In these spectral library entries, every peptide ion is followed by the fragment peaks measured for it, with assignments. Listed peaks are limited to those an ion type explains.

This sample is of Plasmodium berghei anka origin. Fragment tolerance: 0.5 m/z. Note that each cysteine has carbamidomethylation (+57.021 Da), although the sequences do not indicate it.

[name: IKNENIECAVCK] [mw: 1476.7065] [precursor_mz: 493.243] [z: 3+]
| m/z | 相対強度 % | 帰属 |
| ----- | ----- | ----- |
| 129.1 | 100 | y1-H2O |
| 147.2 | 51 | y1 |
| 214.1 | 23 | a2 |
| 307.2 | 89 | y2 |
| 356.2 | 25 | b3 |
| 406.2 | 54 | y3 |
| 477.2 | 39 | y4 |
| 582.3 | 24 | b5-NH3 |
| 599.3 | 45 | b5 |
| 637.2 | 65 | y5 |
| 766.3 | 38 | y6 |
Probability correct: 99%

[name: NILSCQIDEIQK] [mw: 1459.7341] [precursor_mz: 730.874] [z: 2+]
| m/z | 相対強度 % | 帰属 |
| ----- | ----- | ----- |
| 129.2 | 34 | y1-H2O or y2-H2O^2+ |
| 147.1 | 21 | y1 |
| 200.2 | 100 | a2 |
| 228.1 | 31 | b2 |
| 257.1 | 7 | y2-H2O |
| 258.1 | 11 | y2-NH3 |
| 275.1 | 11 | y2 |
| 324.1 | 7 | b3-NH3 |
| 341.2 | 13 | b3 |
| 388.1 | 10 | y3 |
| 499.2 | 7 | y4-H2O |
| 517.1 | 12 | y4 |
| 632.2 | 17 | y5 |
| 745.3 | 14 | y6 |
| 746.1 | 6 | y6 iso1 |
| 856.2 | 8 | y7-NH3 |
| 873.3 | 9 | y7 |
| 1033.3 | 10 | y8 |
| 1120.3 | 28 | y9 |
| 1121.3 | 8 | y9 iso1 |
| 1233.5 | 23 | y10 |
Probability correct: 99%

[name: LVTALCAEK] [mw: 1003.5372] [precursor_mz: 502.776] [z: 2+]
| m/z | 相対強度 % | 帰属 |
| ----- | ----- | ----- |
| 129.2 | 10 | y1-H2O |
| 147.1 | 6 | y1 |
| 185.1 | 100 | a2 |
| 213.2 | 25 | b2 |
| 258.1 | 5 | y2-H2O |
| 276.1 | 6 | y2 |
| 286.2 | 5 | a3 |
| 296.2 | 3 | b3-H2O |
| 314.1 | 4 | b3 |
| 347.2 | 13 | y3 |
| 480.3 | 2 | b5-H2O |
| 489.1 | 3 | y4-H2O |
| 507.2 | 23 | y4 |
| 508.1 | 4 | y4 iso1 |
| 620.2 | 24 | y5 |
| 621.2 | 7 | y5 iso1 |
| 691.3 | 18 | y6 |
| 692.2 | 5 | y6 iso1 |
| 792.3 | 94 | y7 |
| 793.3 | 30 | y7 iso1 |
| 891.3 | 10 | y8 |
| 892.4 | 4 | y8 iso1 |
Probability correct: 99%

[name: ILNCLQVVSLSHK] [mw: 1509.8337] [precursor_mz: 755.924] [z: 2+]
| m/z | 相対強度 % | 帰属 |
| ----- | ----- | ----- |
| 129.1 | 46 | y1-H2O |
| 147.1 | 36 | y1 |
| 199.2 | 100 | a2 |
| 227.2 | 60 | b2 |
| 266.2 | 21 | y2-H2O |
| 284.1 | 45 | y2 |
| 341.2 | 37 | b3 |
| 353.2 | 16 | y3-H2O |
| 371.2 | 64 | y3 |
| 484.2 | 23 | y4 or b4-NH3 |
| 501.2 | 28 | b4 |
| 553.3 | 17 | y5-H2O |
| 571.2 | 85 | y5 |
| 670.2 | 80 | y6 |
| 671.2 | 17 | y6 iso1 |
| 751.3 | 17 | y7-H2O |
| 769.3 | 75 | y7 |
| 879.3 | 26 | y8-H2O |
| 897.3 | 64 | y8 |
| 1010.3 | 60 | y9 |
| 1011.4 | 23 | y9 iso1 |
| 1170.4 | 46 | y10 |
| 1284.5 | 65 | y11 |
| 1285.4 | 16 | y11 iso1 |
Probability correct: 99%

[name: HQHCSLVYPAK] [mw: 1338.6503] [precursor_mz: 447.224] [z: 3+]
| m/z | 相対強度 % | 帰属 |
| ----- | ----- | ----- |
| 129.1 | 67 | y1-H2O |
| 136.1 | 93 | immonium Y |
| 147.1 | 67 | y1 |
| 202.2 | 19 | b3^2+ |
| 218.1 | 26 | y2 |
| 266.2 | 27 | b2 |
| 282.2 | 29 | b4^2+ |
| 315.2 | 100 | y3 |
| 325.6 | 44 | b5^2+ |
| 373.3 | 35 | b6-H2O^2+ |
| 382.4 | 56 | b6^2+ |
| 403.2 | 20 | b3 |
| 431.9 | 34 | b7^2+ |
| 460.2 | 15 | y4-H2O or y8-H2O^2+ |
| 478.2 | 37 | y4 |
| 513.2 | 12 | b8^2+ |
| 577.2 | 50 | y5 |
| 578.1 | 16 | y5 iso1 |
| 650.1 | 16 | b5 |
| 690.4 | 14 | y6 |
| 745.3 | 11 | b6-H2O |
| 763.2 | 22 | b6 |
| 862.3 | 28 | b7 |
| 863.3 | 12 | b7 iso1 |
Probability correct: 99%